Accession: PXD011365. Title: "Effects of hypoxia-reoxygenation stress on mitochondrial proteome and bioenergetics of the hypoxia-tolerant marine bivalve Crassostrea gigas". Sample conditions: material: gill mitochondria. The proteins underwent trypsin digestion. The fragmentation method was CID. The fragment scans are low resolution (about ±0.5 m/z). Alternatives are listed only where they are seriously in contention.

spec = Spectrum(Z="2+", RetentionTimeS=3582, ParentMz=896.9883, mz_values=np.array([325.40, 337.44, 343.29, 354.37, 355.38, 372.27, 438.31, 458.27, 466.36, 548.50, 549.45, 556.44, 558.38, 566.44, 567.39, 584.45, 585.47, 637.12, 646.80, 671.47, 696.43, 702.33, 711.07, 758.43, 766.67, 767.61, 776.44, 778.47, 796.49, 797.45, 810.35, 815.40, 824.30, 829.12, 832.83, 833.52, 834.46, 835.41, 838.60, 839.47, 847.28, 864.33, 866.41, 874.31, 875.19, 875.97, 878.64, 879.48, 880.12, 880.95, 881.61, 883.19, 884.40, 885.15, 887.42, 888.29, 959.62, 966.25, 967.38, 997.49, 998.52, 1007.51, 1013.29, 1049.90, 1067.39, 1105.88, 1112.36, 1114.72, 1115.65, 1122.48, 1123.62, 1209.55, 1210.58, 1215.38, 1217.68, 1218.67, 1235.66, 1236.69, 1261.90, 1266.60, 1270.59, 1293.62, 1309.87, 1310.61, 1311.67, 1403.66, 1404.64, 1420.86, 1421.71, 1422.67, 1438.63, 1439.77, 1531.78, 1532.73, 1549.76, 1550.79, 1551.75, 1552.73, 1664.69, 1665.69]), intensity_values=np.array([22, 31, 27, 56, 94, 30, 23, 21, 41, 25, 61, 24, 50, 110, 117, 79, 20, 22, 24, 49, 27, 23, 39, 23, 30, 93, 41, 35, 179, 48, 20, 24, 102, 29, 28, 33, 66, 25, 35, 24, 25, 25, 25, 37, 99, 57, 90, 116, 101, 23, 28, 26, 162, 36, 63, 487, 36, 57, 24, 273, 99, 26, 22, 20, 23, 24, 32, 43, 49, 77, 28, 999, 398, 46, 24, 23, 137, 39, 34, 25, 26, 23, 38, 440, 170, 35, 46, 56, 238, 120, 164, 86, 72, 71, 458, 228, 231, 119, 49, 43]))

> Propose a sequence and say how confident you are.
KILQTPDYYLWQPK
Est. probability: 0.99
Not ruled out: none found

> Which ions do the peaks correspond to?
y3	372.27
y4	558.38
y5	671.47
y6	834.46
y7	997.49
y9	1209.55
y10	1310.61
y11	1438.63
y12	1551.75
y12++	776.44
b3	355.38
b5	584.45
b7	796.49
b8	959.62
b9	1122.48
b10	1235.66
b11	1421.71
b12	1549.76
y10-NH3	1293.62
b4-NH3	466.36
b5-H2O	566.44
b5-NH3	567.39
b7-H2O	778.47
b10-H2O	1217.68
b11-H2O	1403.66
b11-NH3	1404.64
b12-H2O	1531.78
a5	556.44
prec-H2O++	888.29
b5 isotope	585.47
b7 isotope	797.45
y6 isotope	835.41
y7 isotope	998.52
b9 isotope	1123.62
y9 isotope	1210.58
b10 isotope	1236.69
y10 isotope	1311.67
b11 isotope	1422.67
y11 isotope	1439.77
b12 isotope	1550.79
y12 isotope	1552.73

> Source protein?
Uncharacterized protein (A0A8W8HW99), residues 36 to 49; the same sequence is also encoded elsewhere (other genes: 1).